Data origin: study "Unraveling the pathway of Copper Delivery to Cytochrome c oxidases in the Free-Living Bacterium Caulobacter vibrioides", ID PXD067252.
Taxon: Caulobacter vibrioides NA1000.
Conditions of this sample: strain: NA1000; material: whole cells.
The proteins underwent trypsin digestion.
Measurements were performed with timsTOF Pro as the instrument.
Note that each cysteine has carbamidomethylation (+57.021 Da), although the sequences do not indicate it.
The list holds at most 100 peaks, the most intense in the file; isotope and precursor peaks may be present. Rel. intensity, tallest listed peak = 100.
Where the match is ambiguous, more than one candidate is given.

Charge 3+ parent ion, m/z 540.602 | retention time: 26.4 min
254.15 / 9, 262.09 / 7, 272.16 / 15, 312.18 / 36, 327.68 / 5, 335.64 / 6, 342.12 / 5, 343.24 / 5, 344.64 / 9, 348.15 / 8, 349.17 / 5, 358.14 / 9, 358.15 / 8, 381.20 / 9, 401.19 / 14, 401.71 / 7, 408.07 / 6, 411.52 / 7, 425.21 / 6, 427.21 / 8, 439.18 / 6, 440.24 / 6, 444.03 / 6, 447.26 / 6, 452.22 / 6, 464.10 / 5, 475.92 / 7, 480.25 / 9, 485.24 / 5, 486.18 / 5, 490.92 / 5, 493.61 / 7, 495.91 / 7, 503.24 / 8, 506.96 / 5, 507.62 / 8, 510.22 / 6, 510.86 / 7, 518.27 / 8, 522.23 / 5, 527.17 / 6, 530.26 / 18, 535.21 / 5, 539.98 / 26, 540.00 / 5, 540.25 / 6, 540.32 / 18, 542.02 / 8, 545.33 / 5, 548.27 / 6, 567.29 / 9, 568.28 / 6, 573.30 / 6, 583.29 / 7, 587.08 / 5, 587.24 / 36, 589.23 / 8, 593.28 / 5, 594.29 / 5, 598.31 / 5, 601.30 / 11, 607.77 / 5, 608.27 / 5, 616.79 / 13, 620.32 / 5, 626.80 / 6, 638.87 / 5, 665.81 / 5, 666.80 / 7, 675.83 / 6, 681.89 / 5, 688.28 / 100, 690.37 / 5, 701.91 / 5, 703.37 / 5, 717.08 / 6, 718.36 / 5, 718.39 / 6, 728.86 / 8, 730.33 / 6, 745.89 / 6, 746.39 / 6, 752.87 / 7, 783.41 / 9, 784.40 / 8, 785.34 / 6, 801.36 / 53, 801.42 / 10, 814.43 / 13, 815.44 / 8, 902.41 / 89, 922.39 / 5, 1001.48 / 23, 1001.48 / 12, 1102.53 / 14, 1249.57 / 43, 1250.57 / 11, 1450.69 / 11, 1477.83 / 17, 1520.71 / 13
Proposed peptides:
* VATVM[Oxidation]TVTLTCDHR | high
Mods: oxidation on M5 | Elemental formula: C66H114N20O23S2 | Bonds covered: 11 of 13 | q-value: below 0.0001 | From protein: Acetyltransferase component of pyruvate dehydrogenase complex (CCNA_01803, A0A0H3C893) | Taxon: Caulobacter vibrioides | Order not fixed by the main ion series: A2-T3, H13-R14
Peak identities:
254.15: b3-H2O
272.16: b3
312.18: y2
335.64: y5-H2O++
344.64: y5++
401.19: y6++
427.21: y3
518.27: b5
587.24: y4
601.30: b6-H2O
665.81: y11-H2O++
688.28: y5
718.39: b7
801.36: y6
801.42: b8-H2O
902.41: y7
1001.48: y8
1102.53: y9
1249.57: y10
1250.57: y10 13C
1520.71: y13